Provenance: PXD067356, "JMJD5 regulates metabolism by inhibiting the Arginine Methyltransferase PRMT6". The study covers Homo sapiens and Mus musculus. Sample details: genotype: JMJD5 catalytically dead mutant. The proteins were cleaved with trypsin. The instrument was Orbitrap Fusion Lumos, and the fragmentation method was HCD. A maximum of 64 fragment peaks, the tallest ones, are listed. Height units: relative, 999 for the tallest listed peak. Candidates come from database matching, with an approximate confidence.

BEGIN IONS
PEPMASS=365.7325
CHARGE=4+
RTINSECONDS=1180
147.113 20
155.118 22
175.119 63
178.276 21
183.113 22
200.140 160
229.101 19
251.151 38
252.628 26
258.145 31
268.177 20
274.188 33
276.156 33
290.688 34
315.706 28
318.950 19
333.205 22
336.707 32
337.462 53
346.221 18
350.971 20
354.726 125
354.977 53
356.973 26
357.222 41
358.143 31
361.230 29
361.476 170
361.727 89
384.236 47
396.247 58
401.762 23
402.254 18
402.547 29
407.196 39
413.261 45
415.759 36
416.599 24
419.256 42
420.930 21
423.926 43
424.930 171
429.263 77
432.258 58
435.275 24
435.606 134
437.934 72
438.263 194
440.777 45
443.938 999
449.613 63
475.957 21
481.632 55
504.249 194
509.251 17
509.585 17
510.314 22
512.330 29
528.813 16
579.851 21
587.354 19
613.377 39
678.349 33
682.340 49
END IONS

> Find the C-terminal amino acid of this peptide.
Arginine [R].

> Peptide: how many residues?
Length: 12 residues.

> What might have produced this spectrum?
IGPRRIHTVRVR, confident

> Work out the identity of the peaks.
175.119 is y1, 274.188 is y2, 290.688 is b5++, 315.706 is y5++, 337.462 is y11++++, 346.221 is y8+++, 357.222 is TVR internal, 361.230 is precursor-H2O++++, 361.476 is precursor-NH3++++, 361.727 is precursor-NH3++++ iso1, 384.236 is y6++, 396.247 is b10+++, 413.261 is y3-NH3, 415.759 is b7++, 440.777 is y7++, 449.613 is y11+++, 510.314 is y8-NH3++, 512.330 is y4-NH3, 613.377 is y5-NH3